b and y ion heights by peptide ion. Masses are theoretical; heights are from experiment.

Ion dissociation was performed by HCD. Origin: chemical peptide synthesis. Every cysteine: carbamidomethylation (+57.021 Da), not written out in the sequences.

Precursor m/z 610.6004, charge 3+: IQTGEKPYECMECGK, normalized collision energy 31
(147.1128 60) <y1>
(204.1343 120) <y2>
(242.1499 370) <b2>
(343.1976 40) <b3>
(364.1649 240) <y3>
(392.6430 30) <y6^2+>
(493.2075 120) <y4>
(587.2223 80) <y9^2+>
(624.2480 130) <y5>
(651.2698 170) <y10^2+>
(715.7911 30) <y11^2+>
(744.3018 190) <y12^2+>
(784.2786 190) <y6>
(794.8256 999) <y13^2+>
(842.3442 60) <b14^2+>
(858.8549 120) <y14^2+>
(913.3212 100) <y7>
(1076.3845 80) <y8>
(1173.4374 719) <y9>
(1301.5323 20) <y10>

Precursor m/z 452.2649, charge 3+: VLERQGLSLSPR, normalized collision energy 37
(175.1190 300) <y1>
(213.1598 110) <b2>
(272.1717 260) <y2>
(359.2037 440) <y3>
(472.2878 270) <y4>
(498.3035 70) <b4>
(507.2962 350) <y9^2+>
(542.3115 40) <b10^2+>
(559.3198 779) <y5>
(571.8174 979) <y10^2+>
(626.3621 30) <b5>
(628.3595 999) <y11^2+>
(672.4039 60) <y6>
(683.3835 240) <b6>
(729.4254 170) <y7>
(796.4676 40) <b7>
(857.4839 140) <y8>
(883.4996 30) <b8>

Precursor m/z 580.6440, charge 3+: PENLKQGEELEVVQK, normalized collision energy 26
(147.1128 434) <y1>
(227.1026 478) <b2>
(275.1714 87) <y2>
(341.1456 130) <b3>
(374.2398 87) <y3>
(454.2296 261) <b4>
(473.3082 261) <y4>
(513.2485 261) <b9^2+>
(569.7906 87) <b10^2+>
(582.3246 87) <b5>
(602.3508 348) <y5>
(634.3119 565) <b11^2+>
(643.8512 130) <y11^2+>
(683.8461 434) <b12^2+>
(700.3932 87) <y12^2+>
(715.4349 87) <y6>
(733.3803 348) <b13^2+>
(757.4147 999) <y13^2+>
(821.9360 695) <y14^2+>
(844.4775 304) <y7>
(1030.5415 87) <y9>

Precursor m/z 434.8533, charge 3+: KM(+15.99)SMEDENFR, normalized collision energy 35
(175.1190 999) <y1>
(276.1376 91) <b2>
(322.1874 246) <y2>
(363.1697 156) <b3>
(436.2303 363) <y3>
(494.2101 117) <b4>
(565.2729 169) <y4>
(623.2527 39) <b5>
(680.2998 182) <y5>
(738.2797 52) <b6>
(809.3424 26) <y6>

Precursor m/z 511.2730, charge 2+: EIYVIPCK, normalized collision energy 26
(147.1128 10) <y1>
(243.1339 140) <b2>
(307.1435 60) <y2>
(390.2097 70) <y6^2+>
(404.1962 999) <y3>
(406.1973 60) <b3>
(505.2657 30) <b4>
(517.2803 569) <y4>
(616.3487 210) <y5>
(779.4120 410) <y6>

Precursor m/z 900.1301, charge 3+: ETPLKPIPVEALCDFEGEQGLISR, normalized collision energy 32
(175.1190 150) <y1>
(231.0975 120) <b2>
(262.1510 529) <y2>
(328.1503 20) <b3>
(375.2350 390) <y3>
(438.7631 40) <b8^2+>
(441.2344 50) <b4>
(488.3191 100) <y4>
(545.3406 400) <y5>
(552.8186 110) <b10^2+>
(569.3293 20) <b5>
(588.3372 140) <b11^2+>
(644.8792 10) <b12^2+>
(666.3821 30) <b6>
(673.3992 330) <y6>
(705.8195 20) <y12^2+>
(779.4662 150) <b7>
(782.4080 20) <b14^2+>
(802.4418 160) <y7>
(859.4632 999) <y8>
(876.5189 30) <b8>
(960.4620 20) <y17^2+>
(975.5873 70) <b9>
(988.5058 460) <y9>
(1104.6299 60) <b10>
(1135.5742 320) <y10>
(1175.6670 140) <b11>
(1250.6012 380) <y11>
(1288.7511 70) <b12>
(1410.6318 380) <y12>
(1448.7817 10) <b13>
(1523.7158 60) <y13>
(1563.8087 30) <b14>
(1594.7529 30) <y14>
(1723.7955 20) <y15>

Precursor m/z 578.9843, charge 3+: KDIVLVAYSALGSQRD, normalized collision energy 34
(134.0448 10) <y1>
(244.1292 30) <b2>
(290.1459 30) <y2>
(334.7207 20) <b6^2+>
(338.1747 40) <y6^2+>
(357.2133 30) <b3>
(370.2393 30) <b7^2+>
(418.2045 40) <y3>
(456.2816 60) <b4>
(495.2870 20) <b9^2+>
(505.2365 160) <y4>
(562.2579 999) <y5>
(569.3657 160) <b5>
(668.4341 230) <b6>
(675.3420 350) <y6>
(739.4713 300) <b7>
(746.3792 160) <y7>
(833.4112 170) <y8>
(902.5346 60) <b8>
(989.5666 30) <b9>
(996.4745 40) <y9>
(1060.6038 50) <b10>
(1067.5116 20) <y10>

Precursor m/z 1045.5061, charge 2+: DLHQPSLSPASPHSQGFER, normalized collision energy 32
(175.1190 60) <y1>
(366.1772 739) <b3>
(494.2358 719) <b4>
(508.2514 30) <y4>
(636.3100 30) <y5>
(723.3420 50) <y6>
(791.4046 40) <b7>
(798.8919 100) <y15^2+>
(860.4009 50) <y7>
(878.4366 60) <b8>
(931.4506 70) <y17^2+>
(957.4537 180) <y8>
(958.4503 80) <b18^2+>
(987.9927 30) <y18^2+>
(1044.4857 60) <y9>
(1046.5265 400) <b10>
(1115.5228 40) <y10>
(1212.5756 330) <y11>
(1299.6077 180) <y12>
(1412.6917 40) <y13>
(1499.7238 40) <y14>
(1596.7765 999) <y15>
(1724.8351 90) <y16>

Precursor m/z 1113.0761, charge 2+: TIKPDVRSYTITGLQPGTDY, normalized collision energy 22
(215.1390 20) <b2>
(343.2340 30) <b3>
(552.2300 999) <y5>
(555.3137 120) <b5>
(654.3821 10) <b6>
(680.2886 140) <y6>
(773.4354 20) <b14^2+>
(810.4832 10) <b7>
(837.4647 180) <b15^2+>
(850.3941 20) <y8>
(885.9911 30) <b16^2+>
(914.5018 30) <b17^2+>
(941.9627 40) <y17^2+>
(951.4418 70) <y9>
(965.0256 90) <b18^2+>
(1006.0102 160) <y18^2+>
(1022.5391 290) <b19^2+>
(1060.5786 20) <b9>
(1064.5259 10) <y10>
(1161.6262 10) <b10>
(1274.7103 70) <b11>
(1375.7579 30) <b12>
(1545.8635 90) <b14>
(1670.8384 50) <y15>
(1673.9221 370) <b15>
(1882.9181 70) <y17>

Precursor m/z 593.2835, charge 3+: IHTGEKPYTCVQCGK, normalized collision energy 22
(251.1503 450) <b2>
(352.1979 70) <b3>
(364.1649 10) <y3>
(463.7402 20) <b8^2+>
(492.2235 20) <y4>
(514.2640 10) <b9^2+>
(538.2620 10) <b5>
(556.7468 50) <y9^2+>
(591.2919 20) <y5>
(620.7943 30) <y10^2+>
(643.8135 10) <b11^2+>
(666.3569 20) <b6>
(713.8263 150) <y12^2+>
(751.3226 20) <y6>
(764.3502 999) <y13^2+>
(832.8796 20) <y14^2+>
(852.3702 20) <y7>
(1112.4863 30) <y9>